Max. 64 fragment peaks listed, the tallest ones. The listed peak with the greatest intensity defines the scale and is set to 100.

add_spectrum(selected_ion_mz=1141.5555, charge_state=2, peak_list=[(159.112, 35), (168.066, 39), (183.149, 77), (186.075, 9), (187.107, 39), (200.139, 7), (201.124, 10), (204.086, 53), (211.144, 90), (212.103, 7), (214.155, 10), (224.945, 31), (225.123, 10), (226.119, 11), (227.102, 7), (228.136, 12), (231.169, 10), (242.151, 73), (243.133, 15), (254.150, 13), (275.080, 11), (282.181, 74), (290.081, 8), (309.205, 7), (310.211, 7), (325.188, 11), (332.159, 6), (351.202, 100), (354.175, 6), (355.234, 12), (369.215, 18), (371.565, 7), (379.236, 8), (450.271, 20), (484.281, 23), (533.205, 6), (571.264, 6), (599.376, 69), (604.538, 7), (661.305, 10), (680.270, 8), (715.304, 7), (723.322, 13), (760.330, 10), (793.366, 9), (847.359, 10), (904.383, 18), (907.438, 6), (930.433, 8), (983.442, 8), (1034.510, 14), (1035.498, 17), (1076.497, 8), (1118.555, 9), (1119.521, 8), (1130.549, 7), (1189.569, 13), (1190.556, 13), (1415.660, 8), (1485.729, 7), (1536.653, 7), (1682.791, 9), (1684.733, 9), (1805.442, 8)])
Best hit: LQLEYC(+57.02)NLTATSC(+57.02)EPLASVL
Confidence: 0.85
Monoisotopic mass: 2281.0970 Da; Precursor error: -0.3 ppm; Bond coverage: 6 of 19; Protein match: Ribonuclease inhibitor (Rnh1, Q91VI7); Protein positions: 142-161; Organism: Mus musculus; Measured neutral mass: 2281.096 Da; Cleavage: one end was not made by the enzyme; Residues the ladder does not order: L1-Q2, Y5-L8, T9-E14, P15-S18, V19-L20
Labelled peaks: 214.155 -> a2 | 225.123 -> b2-NH3 | 231.169 -> y2 | 242.151 -> b2 | 282.181 -> PLA internal | 355.234 -> b3 | 369.215 -> PLAS internal | 484.281 -> b4 | 599.376 -> y6 | 904.383 -> b7-NH3 | 1034.510 -> b8 | 1189.569 -> b10-NH3 | 1536.653 -> b13-H2O

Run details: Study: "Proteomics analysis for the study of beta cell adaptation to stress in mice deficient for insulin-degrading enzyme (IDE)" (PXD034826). Organism of origin: Mus musculus. Islets (~100 per mouse) lysed in RIPA, ethanol-precipitated, reduced/alkylated (TCEP/CAA), trypsin digested; nanoLC on 50 cm C18 column, 180 min gradient, Q Exactive Plus, top-10 data-dependent HCD, triplicate injections. Enzyme: trypsin. These are deconvoluted peaks, so an ion of higher charge, the precursor included, can appear at its 1+ m/z.